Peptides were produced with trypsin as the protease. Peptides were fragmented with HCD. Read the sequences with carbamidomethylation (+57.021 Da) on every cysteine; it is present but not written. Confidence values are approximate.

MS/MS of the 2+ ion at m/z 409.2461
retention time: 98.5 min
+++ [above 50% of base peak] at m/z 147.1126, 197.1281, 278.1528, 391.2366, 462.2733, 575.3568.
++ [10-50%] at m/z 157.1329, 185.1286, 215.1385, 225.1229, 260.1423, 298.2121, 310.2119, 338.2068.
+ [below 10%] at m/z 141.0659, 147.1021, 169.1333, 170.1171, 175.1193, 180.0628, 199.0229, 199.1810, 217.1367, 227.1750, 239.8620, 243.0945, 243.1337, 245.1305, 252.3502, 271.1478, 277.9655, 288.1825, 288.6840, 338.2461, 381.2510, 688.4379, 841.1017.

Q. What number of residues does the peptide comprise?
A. The peptide is 7 residues long.

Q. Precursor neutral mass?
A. From (m/z − 1.00728) × 2 we get 816.478 Da.

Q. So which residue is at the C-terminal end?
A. Lysine [K].

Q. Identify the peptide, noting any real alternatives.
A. ELLALMK - secure, 99%

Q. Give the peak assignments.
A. [(147.1126, "y1+"), (278.1528, "y2+"), (391.2366, "y3+"), (462.2733, "y4+"), (575.3568, "y5+"), (288.1825, "y5++"), (688.4379, "y6+"), (243.1337, "b2+"), (260.1423, "y2-H2O+"), (225.1229, "b2-H2O+"), (338.2068, "b3-H2O+"), (215.1385, "a2+"), (157.1329, "internal LA-CO"), (185.1286, "internal LA"), (199.1810, "internal LL-CO"), (217.1367, "internal LM-CO"), (227.1750, "internal LL"), (245.1305, "internal LM"), (298.2121, "internal LLA")]

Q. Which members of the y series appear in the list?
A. y1, y2, y3, y4, y5 and y6.

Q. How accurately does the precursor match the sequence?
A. Referenced to the computed m/z of 409.2462, the error is -0.3 ppm.

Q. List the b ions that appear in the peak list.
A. b2.

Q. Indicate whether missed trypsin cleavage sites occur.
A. No.